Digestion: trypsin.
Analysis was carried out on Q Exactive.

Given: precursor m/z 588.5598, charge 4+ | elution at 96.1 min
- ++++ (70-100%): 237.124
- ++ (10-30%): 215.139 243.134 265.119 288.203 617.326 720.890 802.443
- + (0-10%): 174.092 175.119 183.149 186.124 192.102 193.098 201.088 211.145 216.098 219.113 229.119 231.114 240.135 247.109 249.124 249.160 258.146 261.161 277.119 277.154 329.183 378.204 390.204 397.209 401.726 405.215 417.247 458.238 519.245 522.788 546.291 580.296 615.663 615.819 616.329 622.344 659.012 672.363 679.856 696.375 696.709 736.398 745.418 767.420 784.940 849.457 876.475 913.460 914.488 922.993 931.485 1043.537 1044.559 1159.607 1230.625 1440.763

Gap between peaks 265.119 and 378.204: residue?
Observed difference: 113.085. Matching residue: leucine or isoleucine (L/I). Residue mass: 113.084.

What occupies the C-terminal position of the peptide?
Arginine, i.e. R.

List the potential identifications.
TYLEFEKPLADLEGKAEELR (very high, 99%)

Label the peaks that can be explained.
175.119 y1, 183.149 int. PL-CO, 186.124 int. GK, 201.088 int. AE, 211.145 int. PL, 215.139 int. LE-CO, 229.119 int. DL, 237.124 a2, 240.135 int. EK-H2O, 243.134 int. LE, 247.109 b2-H2O, 249.124 int. EF-CO, 249.160 int. YL-CO, 258.146 int. EK, 265.119 b2, 277.119 int. EF, 277.154 int. YL, 288.203 y2, 329.183 int. KAE, 378.204 b3, 390.204 int. LEF, 397.209 int. PLAD, 401.726 y7++, 405.215 int. FEK, 417.247 y3, 519.245 int. LEFE, 522.788 y9++, 546.291 y4, 580.296 y10++, 615.663 y16+++, 615.819 y11++, 617.326 y5, 672.363 y12++, 696.375 y18+++, 696.709 y18+++ M+1, 720.890 y13++, 745.418 y6, 784.940 y14++, 802.443 y7, 849.457 y15++, 922.993 y16++, 931.485 y8, 1159.607 y10, 1230.625 y11, 1440.763 y13

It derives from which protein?
Acetyl-coenzyme A carboxylase carboxyl transferase subunit alpha (accA, A1B4I6), residues 2 to 21.